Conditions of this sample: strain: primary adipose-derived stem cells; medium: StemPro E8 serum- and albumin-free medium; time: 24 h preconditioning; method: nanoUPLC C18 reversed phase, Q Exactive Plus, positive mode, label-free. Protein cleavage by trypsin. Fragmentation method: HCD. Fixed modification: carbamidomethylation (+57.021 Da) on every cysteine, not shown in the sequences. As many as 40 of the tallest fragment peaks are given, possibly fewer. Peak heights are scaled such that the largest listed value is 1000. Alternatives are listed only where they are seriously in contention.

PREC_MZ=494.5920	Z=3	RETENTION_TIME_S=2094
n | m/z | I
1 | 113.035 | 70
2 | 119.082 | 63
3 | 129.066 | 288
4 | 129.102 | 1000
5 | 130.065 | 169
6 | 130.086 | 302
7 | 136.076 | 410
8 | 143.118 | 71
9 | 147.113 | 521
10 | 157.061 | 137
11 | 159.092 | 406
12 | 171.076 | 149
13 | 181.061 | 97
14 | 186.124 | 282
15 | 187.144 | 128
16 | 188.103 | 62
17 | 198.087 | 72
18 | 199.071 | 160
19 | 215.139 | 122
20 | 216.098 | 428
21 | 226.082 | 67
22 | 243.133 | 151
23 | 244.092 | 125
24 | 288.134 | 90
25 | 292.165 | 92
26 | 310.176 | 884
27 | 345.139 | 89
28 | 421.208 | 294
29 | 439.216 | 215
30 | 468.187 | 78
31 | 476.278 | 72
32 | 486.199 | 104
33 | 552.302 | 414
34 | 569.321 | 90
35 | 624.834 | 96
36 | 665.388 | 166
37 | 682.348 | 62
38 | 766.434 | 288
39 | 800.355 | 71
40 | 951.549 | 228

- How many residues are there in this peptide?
  12 residues.

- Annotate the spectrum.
  147.113: y1 +K | 310.176: y2 +Y | 439.216: y3 +E | 552.302: y4 +I | 665.388: y5 +I | 766.434: y6 +T | 951.549: y8 +GK | 476.278: y8++ | 569.321: y9++ +W | 216.098: b2 +TN | 345.139: b3 +E | 129.102: y1-H2O | 130.086: y1-NH3 | 292.165: y2-H2O | 421.208: y3-H2O | 624.834: y10-H2O++ | 682.348: y11-NH3++ | 198.087: b2-H2O | 199.071: b2-NH3 | 800.355: b7-NH3 | 188.103: a2 | 186.124: internal-GK | 187.144: internal-TI-CO | 215.139: internal-TI | 226.082: internal-NE-H2O | 243.133: internal-IE | 244.092: internal-NE | 136.076: immonium Y | 159.092: immonium W

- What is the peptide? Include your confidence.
  TNEWGKTIIEYK
ID confidence: very strong

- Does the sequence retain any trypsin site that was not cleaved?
  1 skipped, after K6.